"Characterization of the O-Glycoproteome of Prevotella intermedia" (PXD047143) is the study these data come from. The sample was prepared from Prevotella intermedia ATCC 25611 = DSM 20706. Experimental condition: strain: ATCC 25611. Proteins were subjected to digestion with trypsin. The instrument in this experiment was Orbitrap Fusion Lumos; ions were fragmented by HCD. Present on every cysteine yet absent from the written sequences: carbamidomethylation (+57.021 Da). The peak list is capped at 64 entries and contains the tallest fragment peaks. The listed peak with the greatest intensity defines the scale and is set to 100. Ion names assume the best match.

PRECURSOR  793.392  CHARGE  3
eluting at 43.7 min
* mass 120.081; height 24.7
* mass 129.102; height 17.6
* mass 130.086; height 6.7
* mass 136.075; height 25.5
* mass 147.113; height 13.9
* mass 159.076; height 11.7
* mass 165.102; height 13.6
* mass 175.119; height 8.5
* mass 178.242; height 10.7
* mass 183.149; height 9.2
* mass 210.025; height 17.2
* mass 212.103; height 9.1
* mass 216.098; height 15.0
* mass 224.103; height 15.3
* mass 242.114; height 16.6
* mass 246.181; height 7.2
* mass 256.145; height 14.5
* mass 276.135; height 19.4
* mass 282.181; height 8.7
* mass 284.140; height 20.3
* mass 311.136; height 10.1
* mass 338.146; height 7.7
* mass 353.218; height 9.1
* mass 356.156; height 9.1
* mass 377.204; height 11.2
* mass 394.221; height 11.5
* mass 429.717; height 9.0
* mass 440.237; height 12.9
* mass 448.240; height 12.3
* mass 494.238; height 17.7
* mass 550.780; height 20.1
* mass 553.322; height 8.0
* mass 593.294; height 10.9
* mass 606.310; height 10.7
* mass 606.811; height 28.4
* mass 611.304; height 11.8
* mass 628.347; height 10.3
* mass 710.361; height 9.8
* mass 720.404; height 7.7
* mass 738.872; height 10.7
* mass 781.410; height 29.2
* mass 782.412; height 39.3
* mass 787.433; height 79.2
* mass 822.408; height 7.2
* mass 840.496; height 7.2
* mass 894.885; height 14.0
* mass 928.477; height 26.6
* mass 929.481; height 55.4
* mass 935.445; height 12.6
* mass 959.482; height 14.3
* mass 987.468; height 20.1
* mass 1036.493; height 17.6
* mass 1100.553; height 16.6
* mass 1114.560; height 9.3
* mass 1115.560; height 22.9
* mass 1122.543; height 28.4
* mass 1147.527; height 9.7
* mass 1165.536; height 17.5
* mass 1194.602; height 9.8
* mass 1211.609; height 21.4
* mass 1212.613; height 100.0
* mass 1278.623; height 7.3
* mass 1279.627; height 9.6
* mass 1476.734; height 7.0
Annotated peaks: 147.113 y1 +K, 246.181 y2 +V, 593.294 y4 +W[Dioxidation]E, 935.445 y7 +NDI, 1036.493 y8 +T, 1165.536 y9 +E, 1278.623 y10 +L, 429.717 b7++, 987.468 b8 +E, 494.238 b8++, 1100.553 b9 +L, 550.780 b9++, 129.102 y1-H2O, 130.086 y1-NH3, 1147.527 y9-H2O, 120.081 immonium F, 136.075 immonium Y, 1279.627 y10 iso1
Candidate: KPYHNFAELLETNDIW[Dioxidation]EVK, strong, 85%
Chemical formula: C109H160N26O34
Calculated monoisotopic mass: 2377.1590 Da
Backbone bonds with an ion: 9 of 18
Precursor neutral mass: 2377.154 Da
Order not shown by the fragments: K1-A7, N13-I15, W16-E17